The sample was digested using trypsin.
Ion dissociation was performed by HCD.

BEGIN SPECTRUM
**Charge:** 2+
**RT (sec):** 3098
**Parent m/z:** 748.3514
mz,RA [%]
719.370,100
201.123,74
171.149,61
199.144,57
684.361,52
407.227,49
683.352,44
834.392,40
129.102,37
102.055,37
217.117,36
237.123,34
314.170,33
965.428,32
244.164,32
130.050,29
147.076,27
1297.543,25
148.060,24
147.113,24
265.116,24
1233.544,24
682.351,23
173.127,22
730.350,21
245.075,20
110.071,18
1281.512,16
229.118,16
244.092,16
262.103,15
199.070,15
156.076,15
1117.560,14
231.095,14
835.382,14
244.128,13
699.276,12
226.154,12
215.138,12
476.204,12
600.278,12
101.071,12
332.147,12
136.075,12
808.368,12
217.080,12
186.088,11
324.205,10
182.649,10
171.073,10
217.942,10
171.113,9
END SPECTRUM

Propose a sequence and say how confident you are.
VVANM[+15.9949]MDPNTPYK
Match confidence: 95%

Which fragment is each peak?
719.37	y6
171.15	a2
199.14	b2
407.23	y3
834.39	y7
129.10	y1-H2O
965.43	y8
1297.54	y11
147.11	y1
1233.54	y11-CH4SO
136.08	immonium Y

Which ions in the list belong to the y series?
y1, y3, y6, y7, y8 and y11.

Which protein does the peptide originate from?
Replication terminator protein (GXM18_17720, A0ABX6JAL7), residues 26 to 38.

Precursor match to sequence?
Compared with the calculated m/z (748.3496), the error amounts to +2.4 ppm.